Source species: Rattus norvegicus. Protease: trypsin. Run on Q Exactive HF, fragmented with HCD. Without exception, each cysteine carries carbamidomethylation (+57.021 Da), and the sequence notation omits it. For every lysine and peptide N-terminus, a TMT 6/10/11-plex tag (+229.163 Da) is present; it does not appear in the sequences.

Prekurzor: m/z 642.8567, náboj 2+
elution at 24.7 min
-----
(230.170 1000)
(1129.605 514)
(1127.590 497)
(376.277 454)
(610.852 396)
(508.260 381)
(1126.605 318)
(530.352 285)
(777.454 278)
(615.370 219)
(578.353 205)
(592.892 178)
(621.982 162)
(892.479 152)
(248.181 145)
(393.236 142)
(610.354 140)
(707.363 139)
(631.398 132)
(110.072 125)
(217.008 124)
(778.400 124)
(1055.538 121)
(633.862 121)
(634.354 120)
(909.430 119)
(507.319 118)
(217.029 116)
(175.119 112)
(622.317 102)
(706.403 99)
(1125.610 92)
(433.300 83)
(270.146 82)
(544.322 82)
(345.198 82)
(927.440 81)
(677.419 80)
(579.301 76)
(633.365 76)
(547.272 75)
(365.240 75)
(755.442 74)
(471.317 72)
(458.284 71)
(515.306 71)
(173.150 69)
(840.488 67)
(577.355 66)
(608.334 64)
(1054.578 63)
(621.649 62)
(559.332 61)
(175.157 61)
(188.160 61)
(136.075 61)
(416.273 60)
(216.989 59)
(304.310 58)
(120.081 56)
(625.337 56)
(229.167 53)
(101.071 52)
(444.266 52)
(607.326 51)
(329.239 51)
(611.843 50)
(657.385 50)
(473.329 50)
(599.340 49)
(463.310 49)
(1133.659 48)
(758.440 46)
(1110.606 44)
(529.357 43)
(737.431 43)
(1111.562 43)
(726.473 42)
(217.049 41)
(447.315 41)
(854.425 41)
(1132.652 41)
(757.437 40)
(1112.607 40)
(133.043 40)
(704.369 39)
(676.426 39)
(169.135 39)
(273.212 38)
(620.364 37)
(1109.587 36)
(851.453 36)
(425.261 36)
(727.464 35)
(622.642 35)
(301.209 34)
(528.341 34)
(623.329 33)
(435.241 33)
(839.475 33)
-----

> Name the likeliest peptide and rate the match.
YDAQAMK - 0.99

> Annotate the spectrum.
230.170  cleaved tag
376.277  y1
508.260  b2
777.454  y5
578.353  y3
892.479  y6
393.236  b1
707.363  b4
778.400  b5
633.862  precursor-H2O++
909.430  b6
507.319  y2
706.403  y4
345.198  y4-NH3++
579.301  b3
365.240  a1
136.075  Imm-Y
101.071  Imm-Q

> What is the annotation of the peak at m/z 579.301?
m/z 579.301 is due to b3, that is, the first 3 residues (YDA), charge 1+.